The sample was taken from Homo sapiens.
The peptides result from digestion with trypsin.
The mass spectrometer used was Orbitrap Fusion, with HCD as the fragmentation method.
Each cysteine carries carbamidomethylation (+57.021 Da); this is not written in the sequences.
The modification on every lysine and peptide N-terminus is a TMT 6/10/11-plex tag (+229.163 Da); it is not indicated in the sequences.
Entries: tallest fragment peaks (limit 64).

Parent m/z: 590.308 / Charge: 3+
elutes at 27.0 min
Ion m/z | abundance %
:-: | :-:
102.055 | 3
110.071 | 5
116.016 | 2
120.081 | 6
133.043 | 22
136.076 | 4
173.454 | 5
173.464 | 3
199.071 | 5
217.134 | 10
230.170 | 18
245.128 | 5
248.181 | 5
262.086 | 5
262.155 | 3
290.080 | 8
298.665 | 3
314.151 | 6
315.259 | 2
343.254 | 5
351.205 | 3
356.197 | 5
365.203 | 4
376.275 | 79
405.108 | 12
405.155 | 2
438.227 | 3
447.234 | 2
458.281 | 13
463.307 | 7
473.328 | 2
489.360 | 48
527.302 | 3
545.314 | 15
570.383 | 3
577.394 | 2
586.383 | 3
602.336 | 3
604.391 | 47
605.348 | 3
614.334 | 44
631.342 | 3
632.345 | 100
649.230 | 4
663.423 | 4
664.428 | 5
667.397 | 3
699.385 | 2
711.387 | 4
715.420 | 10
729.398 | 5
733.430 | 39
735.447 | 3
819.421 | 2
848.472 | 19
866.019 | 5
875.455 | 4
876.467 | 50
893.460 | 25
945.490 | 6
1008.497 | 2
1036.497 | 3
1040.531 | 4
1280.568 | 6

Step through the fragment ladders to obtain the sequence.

A neutral mass of 1767.902 Da follows from the precursor at m/z 590.308 with charge 3+.

Start at 19.018 (water plus a proton) and follow the y series from the C-terminus:
y1 376.275: +357.257 = K(+229.16)
y2 489.360: +113.085 = L/I
y3 604.391: +115.031 = D
y4 733.430: +129.039 = E
y5 893.460: +160.030 = C(+57.02)
y6 1040.531: +147.071 = F
From the last y ion to the intact peptide (MH+): 728.38 = a gap, left open

With a proton (1.007) as the starting point, the b ladder from the N-terminus reads:
b1 343.254: +342.247 = L/I with the terminal +229.16
b2 458.281: +115.027 = D
b3 545.314: +87.033 = S
b4 632.345: +87.031 = S
b5 729.398: +97.053 = P
b6 876.467: +147.069 = F
b7 1036.497: +160.030 = C(+57.02)
b9 1280.568: +244.071 = maybe D + E, or M(+15.99) + P; order not shown
The last b ion falls 470.33 short of MH+ minus water, which corresponds to maybe K(+229.16) + L/I; order not shown

The match is IDSSPFCEDLK (calculated mass 1767.912 Da). Telling L from I takes more than these masses.

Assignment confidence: 99%
Interpreted peaks: {"y(1)": 376.28, "y(2)": 489.36, "y(3)": 604.39, "y(4)": 733.43, "y(5)": 893.46, "y(5)²⁺": 447.23, "y(6)": 1040.53, "b(1)": 343.25, "b(2)": 458.28, "b(3)": 545.31, "b(4)": 632.35, "b(5)": 729.40, "b(6)": 876.47, "b(7)": 1036.50, "b(9)": 1280.57, "y(4)-H2O": 715.42, "y(5)-H2O": 875.46, "y(5)-H2O²⁺": 438.23, "b(3)-H2O": 527.30, "b(4)-H2O": 614.33, "b(5)-H2O": 711.39, "a(1)": 315.26, "a(6)": 848.47, "a(7)": 1008.50, "PF-CO internal": 217.13, "PF internal": 245.13, "CE-CO internal": 262.09, "CE internal": 290.08, "CED internal": 405.11, "PFCED internal": 649.23, "immonium E": 102.06, "immonium F": 120.08, "immonium C(cam)": 133.04, "intact tag": 230.17}